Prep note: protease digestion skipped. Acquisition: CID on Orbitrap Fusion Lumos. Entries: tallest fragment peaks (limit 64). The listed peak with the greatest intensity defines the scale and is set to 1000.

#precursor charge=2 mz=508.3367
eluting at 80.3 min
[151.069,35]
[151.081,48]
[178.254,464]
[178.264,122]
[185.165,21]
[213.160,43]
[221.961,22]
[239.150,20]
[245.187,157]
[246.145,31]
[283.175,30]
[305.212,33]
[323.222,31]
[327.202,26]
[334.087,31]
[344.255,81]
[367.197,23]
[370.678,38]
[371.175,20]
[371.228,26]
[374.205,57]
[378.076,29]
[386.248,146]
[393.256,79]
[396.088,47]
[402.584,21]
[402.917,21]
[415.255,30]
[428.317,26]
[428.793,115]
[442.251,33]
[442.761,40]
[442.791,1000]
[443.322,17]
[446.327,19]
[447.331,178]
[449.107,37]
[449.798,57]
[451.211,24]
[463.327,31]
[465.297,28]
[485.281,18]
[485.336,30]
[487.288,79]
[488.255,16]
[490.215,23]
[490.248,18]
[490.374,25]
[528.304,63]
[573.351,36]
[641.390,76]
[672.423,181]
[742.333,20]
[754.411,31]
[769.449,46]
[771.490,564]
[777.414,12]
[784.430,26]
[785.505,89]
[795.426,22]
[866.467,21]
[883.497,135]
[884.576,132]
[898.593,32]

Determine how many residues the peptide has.
A total of 9 residues.

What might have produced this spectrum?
{"VRVAFVVLL": "fairly confident, 95%"}

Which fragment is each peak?
245.187 [y2], 344.255 [y3], 443.322 [y4], 573.351 [b5], 672.423 [b6], 771.490 [b7], 386.248 [b7(2+)], 884.576 [b8], 442.791 [b8(2+)], 239.150 [b2-NH3], 185.165 [VL-CO internal], 213.160 [VL internal]

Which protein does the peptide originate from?
CCN family member 2 (CCN2, P29279), residues 9 to 17.

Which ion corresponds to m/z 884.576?
The peak at m/z 884.576 belongs to b8, i.e. the first 8 residues (VRVAFVVL), charge 1+.